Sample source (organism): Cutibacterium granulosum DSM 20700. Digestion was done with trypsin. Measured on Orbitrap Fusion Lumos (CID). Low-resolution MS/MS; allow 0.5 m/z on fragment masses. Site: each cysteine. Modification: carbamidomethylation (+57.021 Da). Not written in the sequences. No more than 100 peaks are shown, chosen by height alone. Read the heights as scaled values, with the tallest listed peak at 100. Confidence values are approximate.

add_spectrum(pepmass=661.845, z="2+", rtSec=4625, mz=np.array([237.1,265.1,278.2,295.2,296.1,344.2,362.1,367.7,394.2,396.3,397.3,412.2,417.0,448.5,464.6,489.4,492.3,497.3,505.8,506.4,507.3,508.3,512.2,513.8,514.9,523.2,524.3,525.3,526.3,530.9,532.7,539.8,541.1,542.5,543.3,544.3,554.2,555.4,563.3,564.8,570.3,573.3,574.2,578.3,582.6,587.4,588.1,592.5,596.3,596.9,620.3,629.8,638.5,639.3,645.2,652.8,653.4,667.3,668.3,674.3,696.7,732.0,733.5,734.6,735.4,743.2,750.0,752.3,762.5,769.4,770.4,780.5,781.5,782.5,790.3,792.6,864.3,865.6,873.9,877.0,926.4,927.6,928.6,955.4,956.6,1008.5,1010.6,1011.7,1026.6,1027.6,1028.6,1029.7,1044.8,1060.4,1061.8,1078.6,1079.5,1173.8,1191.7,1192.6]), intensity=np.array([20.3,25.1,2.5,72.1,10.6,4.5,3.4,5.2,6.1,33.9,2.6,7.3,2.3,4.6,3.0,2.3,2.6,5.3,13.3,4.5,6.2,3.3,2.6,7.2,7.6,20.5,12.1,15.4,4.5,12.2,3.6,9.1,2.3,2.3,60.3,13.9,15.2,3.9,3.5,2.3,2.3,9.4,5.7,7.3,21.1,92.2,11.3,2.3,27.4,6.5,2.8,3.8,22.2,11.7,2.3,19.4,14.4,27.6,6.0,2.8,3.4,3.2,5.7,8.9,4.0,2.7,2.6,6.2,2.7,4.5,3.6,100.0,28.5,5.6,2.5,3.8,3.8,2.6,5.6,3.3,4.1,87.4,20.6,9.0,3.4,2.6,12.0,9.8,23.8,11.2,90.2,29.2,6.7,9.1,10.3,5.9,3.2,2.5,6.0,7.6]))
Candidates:
- MHDGLLLFTYL | 99%
Mods: none
Molecular formula: C63H95N13O16S
Monoisotopic mass: 1321.6740 Da
Explained intensity: 62%
Bonds covered: 5 of 10
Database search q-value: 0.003
Source protein: Alanine dehydrogenase (H641_02918, U1F0M3)
Location: 85-95
Neutral mass: 1321.675 Da
Ions assigned: y2 (295.2); y3 (396.3); y3 13C (397.3); y4-H2O (525.3); y4 (543.3); y4 13C (544.3); b5 (554.2); b5 13C (555.4); y10-H2O 2+ or b10-H2O 2+ (587.4); y10 2+ or b10 2+ (596.3); y5-H2O (638.5); y5-H2O 13C (639.3); precursor-H2O 2+ (652.8); b6 (667.3); b6 13C (668.3); b7-H2O (762.5); y6 (769.4); b7 (780.5); b7 13C (781.5); b8 (927.6); b8 13C (928.6); b9-H2O (1010.6); b9-H2O 13C (1011.7); b9 (1028.6); b9 13C (1029.7)